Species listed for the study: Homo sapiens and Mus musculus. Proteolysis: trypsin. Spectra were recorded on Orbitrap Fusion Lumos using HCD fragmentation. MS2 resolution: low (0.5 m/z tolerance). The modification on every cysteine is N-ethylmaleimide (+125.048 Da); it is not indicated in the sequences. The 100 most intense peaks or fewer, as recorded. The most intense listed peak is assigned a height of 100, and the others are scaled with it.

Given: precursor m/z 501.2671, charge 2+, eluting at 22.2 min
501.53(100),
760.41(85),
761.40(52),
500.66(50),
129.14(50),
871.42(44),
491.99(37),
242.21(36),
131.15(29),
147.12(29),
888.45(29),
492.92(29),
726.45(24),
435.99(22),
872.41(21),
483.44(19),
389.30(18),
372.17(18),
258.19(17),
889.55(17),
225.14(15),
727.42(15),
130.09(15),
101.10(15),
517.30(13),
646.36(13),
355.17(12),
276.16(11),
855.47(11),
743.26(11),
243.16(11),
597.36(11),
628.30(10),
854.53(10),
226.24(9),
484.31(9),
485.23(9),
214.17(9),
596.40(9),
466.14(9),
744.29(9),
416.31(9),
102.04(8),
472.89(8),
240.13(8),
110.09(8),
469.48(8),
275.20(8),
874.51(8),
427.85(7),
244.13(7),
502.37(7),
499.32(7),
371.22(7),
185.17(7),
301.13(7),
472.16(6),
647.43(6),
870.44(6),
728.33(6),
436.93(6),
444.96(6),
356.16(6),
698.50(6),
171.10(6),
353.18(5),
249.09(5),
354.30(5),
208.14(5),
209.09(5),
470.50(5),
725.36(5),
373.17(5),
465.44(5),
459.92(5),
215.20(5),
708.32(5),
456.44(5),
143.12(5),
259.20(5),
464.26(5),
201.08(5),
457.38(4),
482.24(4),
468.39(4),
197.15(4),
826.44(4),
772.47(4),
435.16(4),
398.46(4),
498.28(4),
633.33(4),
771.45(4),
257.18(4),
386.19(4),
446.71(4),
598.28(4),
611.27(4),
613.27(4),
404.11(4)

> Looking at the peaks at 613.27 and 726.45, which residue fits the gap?
The gap equals 113.18 and corresponds to leucine or isoleucine (L/I), which has a residue mass of 113.08.

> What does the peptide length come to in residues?
Residues: 8.

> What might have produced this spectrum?
IQNEQLEK
Confidence: high, 90%

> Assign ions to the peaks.
129.14 is y1-H2O, 147.12 is y1, 214.17 is a2, 225.14 is b2-NH3, 242.21 is b2, 258.19 is y2-H2O, 276.16 is y2, 371.22 is y3-H2O, 389.30 is y3, 491.99 is p-H2O++, 517.30 is y4, 613.27 is b5, 646.36 is y5, 647.43 is y5 13C, 708.32 is b6-H2O, 726.45 is b6, 760.41 is y6, 761.40 is y6 13C, 855.47 is b7, 870.44 is y7-H2O, 871.42 is y7-NH3, 872.41 is y7-NH3 13C, 888.45 is y7, 889.55 is y7 13C